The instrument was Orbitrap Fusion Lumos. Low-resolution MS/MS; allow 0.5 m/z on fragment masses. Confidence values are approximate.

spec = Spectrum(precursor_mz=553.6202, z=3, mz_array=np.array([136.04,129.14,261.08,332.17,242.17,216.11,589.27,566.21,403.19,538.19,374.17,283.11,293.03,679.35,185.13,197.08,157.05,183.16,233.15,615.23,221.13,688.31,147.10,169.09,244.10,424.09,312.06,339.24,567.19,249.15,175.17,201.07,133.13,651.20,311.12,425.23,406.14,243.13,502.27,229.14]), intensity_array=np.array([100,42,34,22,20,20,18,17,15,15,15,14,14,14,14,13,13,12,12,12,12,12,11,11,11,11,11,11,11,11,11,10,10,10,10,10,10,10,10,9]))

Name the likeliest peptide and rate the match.
M(ox)LAAYLYEVSQLKN
Certainty: secure

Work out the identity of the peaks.
- 133.13: y1
- 136.04: imm. Y
- 233.15: a2
- 244.10: y2-NH3
- 261.08: y2 or b2
- 332.17: b3
- 374.17: y3
- 403.19: b4
- 502.27: y4
- 538.19: a5 or y9-H2O++
- 566.21: b5
- 589.27: y5
- 679.35: b6
- 688.31: y6

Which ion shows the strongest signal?
Identity of m/z 136.04: imm. Y - the immonium ion of tyrosine.

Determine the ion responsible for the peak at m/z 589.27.
Peak m/z 589.27 -> y5: the last 5 residues (SQLKN), charge 1+.

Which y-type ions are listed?
y1, y3, y4, y5 and y6.